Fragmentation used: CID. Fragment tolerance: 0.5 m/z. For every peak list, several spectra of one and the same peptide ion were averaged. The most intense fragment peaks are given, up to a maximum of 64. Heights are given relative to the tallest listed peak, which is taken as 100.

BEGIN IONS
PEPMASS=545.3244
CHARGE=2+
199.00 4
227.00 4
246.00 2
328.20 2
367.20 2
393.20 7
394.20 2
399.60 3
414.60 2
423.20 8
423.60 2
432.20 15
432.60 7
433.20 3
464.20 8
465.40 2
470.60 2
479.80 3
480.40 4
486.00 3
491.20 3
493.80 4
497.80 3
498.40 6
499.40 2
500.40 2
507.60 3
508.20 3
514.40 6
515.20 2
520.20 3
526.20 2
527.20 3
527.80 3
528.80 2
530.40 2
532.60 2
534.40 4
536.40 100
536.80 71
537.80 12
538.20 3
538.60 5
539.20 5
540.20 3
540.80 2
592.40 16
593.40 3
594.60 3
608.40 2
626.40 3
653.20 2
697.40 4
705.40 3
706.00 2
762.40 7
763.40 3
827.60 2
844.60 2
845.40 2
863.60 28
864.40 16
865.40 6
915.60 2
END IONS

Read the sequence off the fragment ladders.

Charge 2+ and m/z 545.3244 put the neutral mass of the precursor at 1088.634 Da.

In the y series, reading runs from the C-terminus and begins at water plus a proton (19.018):
y ion 393.20: +374.18 = a stretch that the mass alone does not identify
y ion 464.20: +71.00 = A
y ion 592.40: +128.20 = K/Q
y ion 705.40: +113.00 = L/I
y ion 762.40: +57.00 = G
y ion 863.60: +101.20 = T
Subtracting the last y ion from MH+: 226.04 = a mass that would fit E + P, or L/I + L/I

b ladder, read from the N-terminal end, beginning with a proton (1.007):
b ion 328.20: +327.19 = a stretch that the mass alone does not identify
b ion 498.40: +170.20 = a mass that would fit A + V, or G + L/I
b ion 626.40: +128.00 = K/Q
b ion 697.40: +71.00 = A
b ion 844.60: +147.20 = F
b ion 915.60: +71.00 = A
Delta (MH+ - H2O - last b): 156.03 = R

Putting the steps together: [226.04]TGL(K/Q)AFAR. This is not a full sequence. Any L could be I.

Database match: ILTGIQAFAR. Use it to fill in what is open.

IL weighs 226.168, for the gap of 226.04.
Total: 1088.634 Da calculated, 1088.634 Da from the precursor.

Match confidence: confident, 99%
Interpreted peaks: 393.20 is y3, 464.20 is y4, 592.40 is y5, 705.40 is y6, 762.40 is y7, 863.60 is y8, 432.20 is y8++, 328.20 is b3, 498.40 is b5, 626.40 is b6, 697.40 is b7, 844.60 is b8, 915.60 is b9, 845.40 is y8-H2O, 423.20 is y8-H2O++, 367.20 is b4-H2O, 608.40 is b6-H2O, 536.40 is precursor-H2O++, 394.20 is y3 iso1, 465.40 is y4 iso1, 499.40 is b5 iso1, 593.40 is y5 iso1, 763.40 is y7 iso1, 864.40 is y8 iso1